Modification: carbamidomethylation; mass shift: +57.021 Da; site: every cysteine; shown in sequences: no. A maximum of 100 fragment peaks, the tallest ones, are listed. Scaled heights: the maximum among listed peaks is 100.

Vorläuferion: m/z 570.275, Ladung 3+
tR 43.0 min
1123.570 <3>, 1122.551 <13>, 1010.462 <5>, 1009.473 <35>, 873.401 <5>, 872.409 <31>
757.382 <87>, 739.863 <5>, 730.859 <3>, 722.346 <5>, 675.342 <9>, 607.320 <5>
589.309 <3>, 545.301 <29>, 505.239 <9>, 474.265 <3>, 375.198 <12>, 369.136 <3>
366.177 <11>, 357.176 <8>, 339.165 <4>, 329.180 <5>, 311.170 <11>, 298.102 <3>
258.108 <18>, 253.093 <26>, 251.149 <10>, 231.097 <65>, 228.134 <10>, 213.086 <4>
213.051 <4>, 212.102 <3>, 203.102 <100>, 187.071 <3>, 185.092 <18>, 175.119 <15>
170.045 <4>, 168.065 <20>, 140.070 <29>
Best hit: TEEGAVLHDPDAVAER (0.99)
Molecular formula: C71H113N21O28
Monoisotopic mass: 1707.8064 Da
Explained intensity: 80%
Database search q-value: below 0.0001
From protein: 5-oxoprolinase subunit A (pxpA, A0AAD3ZY45)
Order not fixed by the main ion series: T1-E2, G4-V6, P10-D11, A14-E15
Assigned peaks:
175.119: y1
375.198: y3
474.265: y4
545.301: y5
757.382: y7
872.409: y8
1009.473: y9
505.239: y9++
1122.551: y10
675.342: y13++
739.863: y14++
231.097: b2
730.859: y14-H2O++
213.086: b2-H2O
203.102: a2
187.071: int EG
228.134: int GAV
251.149: int LH
253.093: int HD
258.108: int EGA
357.176: int EGAV
366.177: int LHD

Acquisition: This sample is of Microbacterium sp. origin. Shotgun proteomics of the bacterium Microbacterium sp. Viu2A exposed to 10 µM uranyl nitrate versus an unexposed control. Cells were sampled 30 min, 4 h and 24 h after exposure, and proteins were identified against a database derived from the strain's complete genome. Recorded for this sample: strain: Viu2A. Proteins were cut into peptides with trypsin. Data were collected on Q Exactive HF.